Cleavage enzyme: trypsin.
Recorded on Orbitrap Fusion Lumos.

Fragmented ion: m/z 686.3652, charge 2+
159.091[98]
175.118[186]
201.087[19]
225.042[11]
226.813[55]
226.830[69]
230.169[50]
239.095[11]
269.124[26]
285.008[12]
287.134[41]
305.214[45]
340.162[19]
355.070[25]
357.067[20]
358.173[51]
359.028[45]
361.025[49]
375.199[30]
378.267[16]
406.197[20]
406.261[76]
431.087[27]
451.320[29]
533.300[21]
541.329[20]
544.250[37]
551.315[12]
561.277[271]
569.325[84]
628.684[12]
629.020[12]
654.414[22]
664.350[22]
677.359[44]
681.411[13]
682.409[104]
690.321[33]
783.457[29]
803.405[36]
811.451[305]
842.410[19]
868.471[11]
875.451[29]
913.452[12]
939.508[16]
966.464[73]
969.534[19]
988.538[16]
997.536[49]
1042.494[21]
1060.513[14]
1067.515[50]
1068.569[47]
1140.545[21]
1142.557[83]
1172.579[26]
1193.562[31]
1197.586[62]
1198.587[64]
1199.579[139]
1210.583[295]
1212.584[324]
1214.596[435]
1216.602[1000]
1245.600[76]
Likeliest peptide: [+304.2071]-TYLEWAER 99%
Mods: a TMTpro tag on the N-terminus | Matched intensity: 35% | Backbone bonds with an ion: 7 of 7 | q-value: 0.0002 | Precursor neutral mass: 1370.716 Da | Residues whose order the peaks leave open: none
Fragment annotation:
m/z 159.091: immonium W
m/z 175.118: y1
m/z 287.134: y2-17
m/z 305.214: whole tag
m/z 358.173: y3-17
m/z 375.199: y3
m/z 378.267: a1
m/z 406.197: internal YLE
m/z 406.261: b1
m/z 541.329: a2
m/z 544.250: y4-17
m/z 551.315: b2-18
m/z 561.277: y4
m/z 569.325: b2
m/z 654.414: a3
m/z 677.359: parent-18^2+
m/z 682.409: b3
m/z 690.321: y5
m/z 783.457: a4
m/z 803.405: y6
m/z 811.451: b4
m/z 966.464: y7
m/z 969.534: a5
m/z 997.536: b5
m/z 1068.569: b6